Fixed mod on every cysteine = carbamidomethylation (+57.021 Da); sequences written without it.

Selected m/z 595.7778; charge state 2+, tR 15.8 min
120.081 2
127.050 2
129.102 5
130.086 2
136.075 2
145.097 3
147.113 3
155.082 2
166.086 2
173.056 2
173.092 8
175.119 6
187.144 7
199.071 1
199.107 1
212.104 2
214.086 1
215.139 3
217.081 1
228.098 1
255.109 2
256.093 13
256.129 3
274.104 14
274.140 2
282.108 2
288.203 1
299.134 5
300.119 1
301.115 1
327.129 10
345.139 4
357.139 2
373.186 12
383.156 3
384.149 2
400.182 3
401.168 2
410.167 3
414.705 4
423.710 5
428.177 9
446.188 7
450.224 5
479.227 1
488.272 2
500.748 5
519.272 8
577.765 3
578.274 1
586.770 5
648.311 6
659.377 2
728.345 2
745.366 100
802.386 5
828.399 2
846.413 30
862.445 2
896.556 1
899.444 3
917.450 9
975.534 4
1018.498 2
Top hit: GDTATPECALR (firm)
Mods: only the fixed ones; Calculated mass: 1189.5397 Da; Backbone bonds with an ion: 8 of 10; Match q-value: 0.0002; Order not shown by the fragments: G1-D2, C8-A9
Fragment annotation:
145.097  internal TA-CO
155.082  internal TA-H2O
173.056  b2
173.092  internal TA
175.119  y1
199.071  internal DT-H2O
199.107  internal TP
217.081  internal DT
256.093  b3-H2O
256.129  internal TAT-H2O
274.104  b3
274.140  internal TAT
288.203  y2
327.129  b4-H2O
345.139  b4
373.186  y6++
414.705  y7-H2O++
423.710  y7++
428.177  b5-H2O
446.188  b5
450.224  y8-H2O++
500.748  y9-H2O++
519.272  y4
586.770  precursor-H2O++
648.311  y5
728.345  y6-NH3
745.366  y6
828.399  y7-H2O
846.413  y7
899.444  y8-H2O
917.450  y8
1018.498  y9

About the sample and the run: For digestion, trypsin was used. The method of fragmentation was HCD.